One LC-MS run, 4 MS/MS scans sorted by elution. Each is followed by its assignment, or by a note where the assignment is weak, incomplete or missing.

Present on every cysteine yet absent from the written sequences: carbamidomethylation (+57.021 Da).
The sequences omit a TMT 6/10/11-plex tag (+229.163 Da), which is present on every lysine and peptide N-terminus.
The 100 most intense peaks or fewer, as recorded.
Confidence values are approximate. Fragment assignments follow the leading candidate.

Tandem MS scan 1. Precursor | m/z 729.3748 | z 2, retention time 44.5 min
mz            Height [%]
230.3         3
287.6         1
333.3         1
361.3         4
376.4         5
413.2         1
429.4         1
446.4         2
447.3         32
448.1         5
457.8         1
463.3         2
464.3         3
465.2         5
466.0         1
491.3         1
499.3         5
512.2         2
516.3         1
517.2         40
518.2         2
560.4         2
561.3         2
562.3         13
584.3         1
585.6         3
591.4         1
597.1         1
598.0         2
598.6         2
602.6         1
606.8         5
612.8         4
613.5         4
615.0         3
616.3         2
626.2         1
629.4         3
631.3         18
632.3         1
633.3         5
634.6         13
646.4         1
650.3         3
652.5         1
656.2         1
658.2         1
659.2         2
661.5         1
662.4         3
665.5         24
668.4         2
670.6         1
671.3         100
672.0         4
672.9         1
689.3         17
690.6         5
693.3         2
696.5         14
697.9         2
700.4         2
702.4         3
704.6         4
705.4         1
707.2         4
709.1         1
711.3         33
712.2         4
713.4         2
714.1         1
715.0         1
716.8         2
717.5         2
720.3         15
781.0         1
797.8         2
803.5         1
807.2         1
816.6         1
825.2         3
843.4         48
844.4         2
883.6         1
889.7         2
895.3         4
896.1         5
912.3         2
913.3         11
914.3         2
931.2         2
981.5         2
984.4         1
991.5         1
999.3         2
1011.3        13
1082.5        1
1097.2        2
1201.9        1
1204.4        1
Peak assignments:
843.4	y6
517.2	b3-H3PO4
447.3	y2
720.3	precursor-H2O^2
1011.3	b7
562.3	y3
913.3	b7-H3PO4
633.3	y4
448.1	b2
361.3	b1
712.2	b4
825.2	b5
615.0	b3
518.2	b3-H3PO4 M+1
844.4	y6 M+1
914.3	b7-H3PO4 M+1
Proposed peptide: MSS(ph)PLADAK (prob. 98%)
Mods: phosphorylation on S3
Precursor mass error: -3.6 ppm

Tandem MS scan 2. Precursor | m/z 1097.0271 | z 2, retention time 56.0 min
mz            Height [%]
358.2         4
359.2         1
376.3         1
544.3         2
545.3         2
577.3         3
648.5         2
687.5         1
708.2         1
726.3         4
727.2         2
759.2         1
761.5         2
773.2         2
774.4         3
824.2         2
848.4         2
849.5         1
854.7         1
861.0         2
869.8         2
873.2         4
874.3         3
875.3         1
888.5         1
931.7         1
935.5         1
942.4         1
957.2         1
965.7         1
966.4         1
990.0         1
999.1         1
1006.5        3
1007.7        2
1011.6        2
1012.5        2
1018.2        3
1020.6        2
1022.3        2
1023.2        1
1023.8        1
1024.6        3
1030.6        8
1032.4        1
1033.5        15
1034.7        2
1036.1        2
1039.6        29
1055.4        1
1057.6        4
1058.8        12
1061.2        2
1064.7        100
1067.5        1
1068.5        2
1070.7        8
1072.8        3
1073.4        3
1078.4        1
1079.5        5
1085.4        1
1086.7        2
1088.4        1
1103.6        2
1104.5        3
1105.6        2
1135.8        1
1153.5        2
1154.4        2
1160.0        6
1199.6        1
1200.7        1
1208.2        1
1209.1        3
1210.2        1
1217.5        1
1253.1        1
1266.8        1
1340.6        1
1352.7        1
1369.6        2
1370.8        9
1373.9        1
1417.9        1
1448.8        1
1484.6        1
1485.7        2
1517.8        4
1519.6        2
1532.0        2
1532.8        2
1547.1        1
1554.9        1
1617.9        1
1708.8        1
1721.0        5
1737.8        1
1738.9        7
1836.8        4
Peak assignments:
1738.9	y15
726.3	b5-H3PO4
577.3	y4
1006.5	y9
1369.6	y12
1153.5	y10
1154.4	y10 M+1
942.4	b7-H3PO4
1737.8	y16-H3PO4
Proposed peptide: QPSS(ph)DSEFSASLAGSGK (prob. 45%); or QPS(ph)SDSEFSASLAGSGK (prob. 40%)

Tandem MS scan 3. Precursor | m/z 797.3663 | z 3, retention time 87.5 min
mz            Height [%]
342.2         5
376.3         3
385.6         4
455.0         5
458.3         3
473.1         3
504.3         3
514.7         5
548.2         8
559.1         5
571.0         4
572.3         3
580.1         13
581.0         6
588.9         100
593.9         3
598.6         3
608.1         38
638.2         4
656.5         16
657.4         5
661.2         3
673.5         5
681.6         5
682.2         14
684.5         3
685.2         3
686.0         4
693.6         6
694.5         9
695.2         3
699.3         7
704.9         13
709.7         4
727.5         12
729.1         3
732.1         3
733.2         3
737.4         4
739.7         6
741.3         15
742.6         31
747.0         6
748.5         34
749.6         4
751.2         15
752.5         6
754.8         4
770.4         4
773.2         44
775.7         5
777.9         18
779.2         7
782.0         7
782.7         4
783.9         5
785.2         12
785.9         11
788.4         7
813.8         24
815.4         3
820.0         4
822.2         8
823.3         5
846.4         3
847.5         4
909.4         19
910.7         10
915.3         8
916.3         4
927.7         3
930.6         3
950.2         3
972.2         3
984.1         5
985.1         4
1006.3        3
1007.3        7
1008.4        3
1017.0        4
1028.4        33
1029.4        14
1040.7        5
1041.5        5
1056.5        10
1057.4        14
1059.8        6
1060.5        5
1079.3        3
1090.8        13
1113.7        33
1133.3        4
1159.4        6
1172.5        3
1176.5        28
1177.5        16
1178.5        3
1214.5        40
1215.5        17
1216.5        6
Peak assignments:
588.9	y11^2
1214.5	b9
1028.4	b8
1176.5	y11
909.4	y8
1215.5	b9 M+1
656.5	b10^2
1177.5	y11 M+1
751.2	y6
741.3	b12^2
1029.4	b8 M+1
682.2	y12^2
785.2	b13^2
910.7	b16-H3PO4^2
915.3	b7
342.2	y3-NH3
638.2	b4-H2O
916.3	b7 M+1
Proposed peptide: SS(ph)ATSGDIWPGLSAYDNSPR (prob. 40%); or S(ph)SATSGDIWPGLSAYDNSPR (prob. 20%); or SSATS(ph)GDIWPGLSAYDNSPR (prob. 20%); or SSAT(ph)SGDIWPGLSAYDNSPR (prob. 10%)

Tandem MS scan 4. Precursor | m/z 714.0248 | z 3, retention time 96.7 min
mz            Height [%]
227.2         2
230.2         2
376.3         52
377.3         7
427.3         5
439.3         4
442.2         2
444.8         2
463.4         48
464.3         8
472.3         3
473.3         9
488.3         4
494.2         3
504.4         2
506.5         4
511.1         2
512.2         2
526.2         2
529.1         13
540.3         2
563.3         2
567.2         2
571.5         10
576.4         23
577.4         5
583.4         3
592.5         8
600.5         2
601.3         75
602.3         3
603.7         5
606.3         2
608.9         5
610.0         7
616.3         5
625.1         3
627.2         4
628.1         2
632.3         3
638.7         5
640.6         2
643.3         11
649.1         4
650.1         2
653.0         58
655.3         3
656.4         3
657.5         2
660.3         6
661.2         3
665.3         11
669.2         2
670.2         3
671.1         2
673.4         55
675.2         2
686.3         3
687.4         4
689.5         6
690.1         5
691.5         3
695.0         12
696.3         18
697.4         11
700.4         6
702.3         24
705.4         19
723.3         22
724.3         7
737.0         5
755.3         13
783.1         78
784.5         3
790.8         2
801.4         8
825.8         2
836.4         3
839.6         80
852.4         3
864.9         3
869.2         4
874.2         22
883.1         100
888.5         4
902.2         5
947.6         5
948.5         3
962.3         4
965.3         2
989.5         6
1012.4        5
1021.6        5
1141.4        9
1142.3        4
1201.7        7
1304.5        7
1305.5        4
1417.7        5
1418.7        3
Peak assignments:
883.1	b13^2
839.6	b12^2
783.1	b11^2
653.0	b9^2
376.3	y1
463.4	y2
576.4	y3
723.3	b4-H2O or y4
705.4	y4-H2O
643.3	b4-H3PO4
571.5	b8^2
1141.4	b8
464.3	y2 M+1
377.3	y1 M+1
1304.5	b9
660.3	b10-H3PO4^2
577.4	y3 M+1
1012.4	b7
1417.7	b10
1142.3	b8 M+1
1305.5	b9 M+1
1418.7	b10 M+1
Proposed peptide: SQES(ph)DGVEYIFISK (prob. 65%); or S(ph)QESDGVEYIFISK (prob. 30%)

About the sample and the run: Organism(s): Homo sapiens. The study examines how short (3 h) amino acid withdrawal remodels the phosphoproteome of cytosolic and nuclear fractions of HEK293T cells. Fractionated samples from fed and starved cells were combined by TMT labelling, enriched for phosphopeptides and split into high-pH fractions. Nuclear/cytosolic fractionation; LysC/trypsin digestion, TMT labelling and pooling, Fe-NTA phosphopeptide enrichment, high-pH reversed-phase fractionation (6 fractions); nanoLC on Accucore150 C18, Orbitrap Fusion Lumos, SPS-MS3 TMT. Recorded for this sample: strain: HEK293T; material: cells; extract: phosphopeptide enrichment (Fe-NTA); fraction: 5. For digestion, trypsin was used. Instrument and fragmentation method: Orbitrap Fusion Lumos, CID. Fragments were measured at unit resolution, so match them within 0.5 m/z.